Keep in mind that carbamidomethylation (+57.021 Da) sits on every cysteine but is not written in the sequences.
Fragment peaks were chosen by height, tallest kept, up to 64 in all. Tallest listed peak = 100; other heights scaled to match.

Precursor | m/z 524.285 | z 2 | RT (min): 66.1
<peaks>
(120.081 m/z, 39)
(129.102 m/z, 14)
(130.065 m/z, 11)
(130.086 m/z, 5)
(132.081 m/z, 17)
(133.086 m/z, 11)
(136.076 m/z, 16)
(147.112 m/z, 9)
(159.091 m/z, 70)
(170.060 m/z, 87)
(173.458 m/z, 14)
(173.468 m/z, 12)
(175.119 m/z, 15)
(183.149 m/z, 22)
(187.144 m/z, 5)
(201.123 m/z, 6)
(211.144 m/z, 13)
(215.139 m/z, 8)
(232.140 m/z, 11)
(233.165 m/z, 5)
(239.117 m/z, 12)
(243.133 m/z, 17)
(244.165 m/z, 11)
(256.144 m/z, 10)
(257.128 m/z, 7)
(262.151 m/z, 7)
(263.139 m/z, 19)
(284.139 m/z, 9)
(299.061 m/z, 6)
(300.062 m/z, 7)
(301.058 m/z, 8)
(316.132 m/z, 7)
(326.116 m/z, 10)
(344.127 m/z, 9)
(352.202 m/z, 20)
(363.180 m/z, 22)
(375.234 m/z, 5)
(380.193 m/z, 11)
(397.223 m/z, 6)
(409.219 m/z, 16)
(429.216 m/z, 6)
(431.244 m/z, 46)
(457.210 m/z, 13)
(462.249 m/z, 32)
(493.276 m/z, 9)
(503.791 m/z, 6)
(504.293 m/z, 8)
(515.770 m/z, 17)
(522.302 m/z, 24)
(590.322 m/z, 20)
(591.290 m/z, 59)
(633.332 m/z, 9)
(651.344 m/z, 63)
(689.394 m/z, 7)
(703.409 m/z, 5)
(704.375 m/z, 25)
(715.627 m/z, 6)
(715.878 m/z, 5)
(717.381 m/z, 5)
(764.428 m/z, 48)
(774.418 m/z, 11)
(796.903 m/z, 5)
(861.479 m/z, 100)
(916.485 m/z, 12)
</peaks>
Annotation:
y1 +R	175.119
y2 +S	262.151
y3 +F	409.219
y4 +I	522.302
y5 +E	651.344
y6 +I	764.428
y7 +P	861.479
y7^2	431.244
b2 +WP	284.139
b3 +I	397.223
y4-H2O	504.293
y5-H2O	633.332
a2	256.144
prec-NH3^2	515.770
int. PI-CO	183.149
int. PI	211.144
int. IE-CO	215.139
int. IE	243.133
immonium F	120.081
immonium W	159.091
Best candidate: WPIEIFSR
Estimated probability: 0.80
Other possibilities: WPIELFSR (0.15)
Leucine and isoleucine cannot be told apart here.

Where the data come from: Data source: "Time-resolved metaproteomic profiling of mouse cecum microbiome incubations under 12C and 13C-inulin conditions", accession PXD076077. Digestion enzyme: trypsin. Spectra were acquired by HCD fragmentation; the instrument was Orbitrap Fusion.